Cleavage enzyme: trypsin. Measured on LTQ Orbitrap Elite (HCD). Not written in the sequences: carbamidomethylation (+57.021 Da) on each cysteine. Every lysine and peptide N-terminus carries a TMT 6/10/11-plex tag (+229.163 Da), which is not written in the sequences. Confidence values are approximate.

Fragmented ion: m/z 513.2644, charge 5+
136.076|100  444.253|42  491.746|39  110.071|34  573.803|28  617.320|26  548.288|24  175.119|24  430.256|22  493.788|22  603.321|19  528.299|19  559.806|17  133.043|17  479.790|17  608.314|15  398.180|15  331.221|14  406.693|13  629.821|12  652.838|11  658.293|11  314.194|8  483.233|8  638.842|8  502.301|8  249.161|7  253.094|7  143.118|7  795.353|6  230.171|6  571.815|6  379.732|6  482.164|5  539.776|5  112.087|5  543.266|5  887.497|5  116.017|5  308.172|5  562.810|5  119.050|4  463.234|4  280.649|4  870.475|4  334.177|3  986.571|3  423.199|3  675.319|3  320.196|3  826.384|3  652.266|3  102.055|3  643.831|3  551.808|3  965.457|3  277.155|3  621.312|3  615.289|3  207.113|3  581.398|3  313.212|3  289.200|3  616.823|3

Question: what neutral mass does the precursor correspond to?
Applying (m/z − 1.00728) × 5 yields 2561.286 Da.

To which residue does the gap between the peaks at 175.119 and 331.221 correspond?
Between the peaks lies a gap of 156.102, matching arginine (R), for which the residue mass is 156.101.

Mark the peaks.
m/z 175.119: y1+ +R
m/z 331.221: y2+ +R
m/z 280.649: y4++ +ND
m/z 675.319: y5+ +D
m/z 406.693: y6++ +H
m/z 463.234: y7++ +L
m/z 491.746: y8++ +G
m/z 548.288: y9++ +L
m/z 629.821: y10++ +Y
m/z 379.732: b4++
m/z 887.497: b5+ +E
m/z 444.253: b5++
m/z 986.571: b6+ +V
m/z 493.788: b6++
m/z 573.803: b7++ +C
m/z 617.320: b8++ +S
m/z 652.838: b9++ +A
m/z 313.212: y2-H2O+
m/z 314.194: y2-NH3+
m/z 543.266: y4-NH3+
m/z 658.293: y5-NH3+
m/z 795.353: y6-NH3+
m/z 398.180: y6-NH3++
m/z 965.457: y8-NH3+
m/z 483.233: y8-NH3++
m/z 539.776: y9-NH3++
m/z 621.312: y10-NH3++
m/z 581.398: b3-NH3+
m/z 870.475: b5-NH3+
m/z 608.314: b8-H2O++
m/z 643.831: b9-H2O++
m/z 249.161: internal-YL-CO
m/z 253.094: internal-HD
m/z 277.155: internal-YL
m/z 308.172: internal-GLH
m/z 334.177: internal-YLG
m/z 423.199: internal-GLHD
m/z 482.164: internal-HDND
m/z 102.055: imm(E)
m/z 110.071: imm(H)
m/z 112.087: imm(R-NH3)
m/z 133.043: imm(C(cam))
m/z 136.076: imm(Y)
m/z 230.171: tag ion

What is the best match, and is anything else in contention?
LRVCEVCSAYLGLHDNDRR (prob. 99%)